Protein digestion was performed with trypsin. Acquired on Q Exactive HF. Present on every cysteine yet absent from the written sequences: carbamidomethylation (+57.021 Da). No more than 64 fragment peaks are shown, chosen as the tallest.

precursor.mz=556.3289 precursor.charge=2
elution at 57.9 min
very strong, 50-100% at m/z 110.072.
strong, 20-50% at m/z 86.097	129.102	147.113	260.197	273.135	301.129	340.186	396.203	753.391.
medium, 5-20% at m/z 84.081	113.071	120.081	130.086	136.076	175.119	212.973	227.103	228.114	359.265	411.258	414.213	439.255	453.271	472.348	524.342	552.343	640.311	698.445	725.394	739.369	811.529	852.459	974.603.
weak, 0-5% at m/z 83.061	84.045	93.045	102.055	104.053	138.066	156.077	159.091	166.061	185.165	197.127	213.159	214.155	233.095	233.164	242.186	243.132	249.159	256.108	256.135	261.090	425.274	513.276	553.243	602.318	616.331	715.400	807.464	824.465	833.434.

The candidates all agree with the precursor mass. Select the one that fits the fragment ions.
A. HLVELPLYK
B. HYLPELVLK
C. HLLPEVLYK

(B)

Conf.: 0.99
Identified fragments: 84.045 [imm. E-H2O]; 84.081 [imm. K-NH3]; 86.097 [imm. L/I]; 102.055 [imm. E]; 110.072 [imm. H]; 129.102 [y1-H2O]; 130.086 [y1-NH3]; 136.076 [imm. Y]; 147.113 [y1]; 185.165 [internal-LV-CO]; 213.159 [internal-LV]; 227.103 [internal-PE]; 242.186 [y2-H2O]; 243.132 [internal-EL]; 256.135 [b4^2]; 260.197 [y2]; 273.135 [a2]; 301.129 [b2]; 340.186 [internal-LPE]; 359.265 [y3]; 396.203 [b3-H2O]; 414.213 [b3]; 439.255 [internal-PELV]; 453.271 [internal-LPEL]; 472.348 [y4]; 640.311 [b5]; 698.445 [y6]; 725.394 [a6]; 753.391 [b6]; 811.529 [y7]; 824.465 [a7]; 852.459 [b7]